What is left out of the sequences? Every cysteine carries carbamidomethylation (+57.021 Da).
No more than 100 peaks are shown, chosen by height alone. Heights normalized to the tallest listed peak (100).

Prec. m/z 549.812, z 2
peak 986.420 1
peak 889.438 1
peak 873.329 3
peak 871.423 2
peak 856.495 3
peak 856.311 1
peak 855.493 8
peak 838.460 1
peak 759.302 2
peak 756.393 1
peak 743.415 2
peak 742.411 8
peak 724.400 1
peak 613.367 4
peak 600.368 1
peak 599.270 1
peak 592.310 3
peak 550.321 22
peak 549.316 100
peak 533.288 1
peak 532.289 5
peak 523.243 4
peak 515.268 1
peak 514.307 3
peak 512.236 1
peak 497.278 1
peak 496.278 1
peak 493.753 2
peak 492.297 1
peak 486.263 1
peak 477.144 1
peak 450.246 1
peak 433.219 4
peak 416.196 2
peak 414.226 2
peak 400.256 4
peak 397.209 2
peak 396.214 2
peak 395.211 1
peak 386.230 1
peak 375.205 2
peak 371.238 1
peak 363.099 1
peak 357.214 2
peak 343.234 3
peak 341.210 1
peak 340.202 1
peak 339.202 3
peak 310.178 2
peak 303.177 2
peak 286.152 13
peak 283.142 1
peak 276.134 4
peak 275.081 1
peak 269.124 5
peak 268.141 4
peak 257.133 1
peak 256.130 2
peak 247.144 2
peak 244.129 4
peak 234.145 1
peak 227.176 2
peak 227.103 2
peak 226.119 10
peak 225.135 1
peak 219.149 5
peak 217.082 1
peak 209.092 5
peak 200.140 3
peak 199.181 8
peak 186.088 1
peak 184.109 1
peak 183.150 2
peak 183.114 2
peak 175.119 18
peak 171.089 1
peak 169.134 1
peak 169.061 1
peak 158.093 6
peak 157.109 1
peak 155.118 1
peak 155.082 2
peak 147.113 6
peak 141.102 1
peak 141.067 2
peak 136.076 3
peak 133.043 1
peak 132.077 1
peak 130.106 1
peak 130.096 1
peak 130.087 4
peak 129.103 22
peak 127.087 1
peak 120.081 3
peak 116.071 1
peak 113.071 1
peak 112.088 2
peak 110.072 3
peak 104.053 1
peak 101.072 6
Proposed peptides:
  DKLEVNGPVK (confident, 99%)
Modified residues: none
Matched intensity: 25%
Bond coverage: 7 of 9
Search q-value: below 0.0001
Protein match: DUF636 domain-containing protein (NCU01424, Q1K6L7)
Location: 50-59
Measured neutral mass: 1097.609 Da
Ions assigned: 129.10 (y1-H2O); 130.09 (y1-NH3); 130.11 (y1-H2O M+1); 147.11 (y1); 226.12 (b2-H2O); 227.10 (b2-NH3); 244.13 (b2); 269.12 (int NGP); 339.20 (b3-H2O); 340.20 (b3-H2O M+1); 343.23 (y3); 357.21 (b3); 400.26 (y4); 492.30 (y9^2); 497.28 (y5-NH3); 613.37 (y6); 724.40 (y7-H2O); 742.41 (y7); 743.42 (y7 M+1); 756.39 (b7); 838.46 (y8-NH3); 855.49 (y8); 856.50 (y8 M+1)

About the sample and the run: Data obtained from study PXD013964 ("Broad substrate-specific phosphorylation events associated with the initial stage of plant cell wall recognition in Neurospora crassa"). The sample material stems from Neurospora crassa. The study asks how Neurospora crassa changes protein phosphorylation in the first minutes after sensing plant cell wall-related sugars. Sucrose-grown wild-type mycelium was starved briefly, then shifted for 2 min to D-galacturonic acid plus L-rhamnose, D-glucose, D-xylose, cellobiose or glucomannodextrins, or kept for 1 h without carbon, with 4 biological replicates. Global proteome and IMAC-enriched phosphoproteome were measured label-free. Recorded for this sample: strain: FGSC 2489; genotype: wild type; medium: Vogel's salts, pre-grown on 2% sucrose; treatment: D-galacturonic acid + L-rhamnose; dose: 1 mM each; time: 2 minute. Digestion protease: trypsin. Spectrometer: Q Exactive.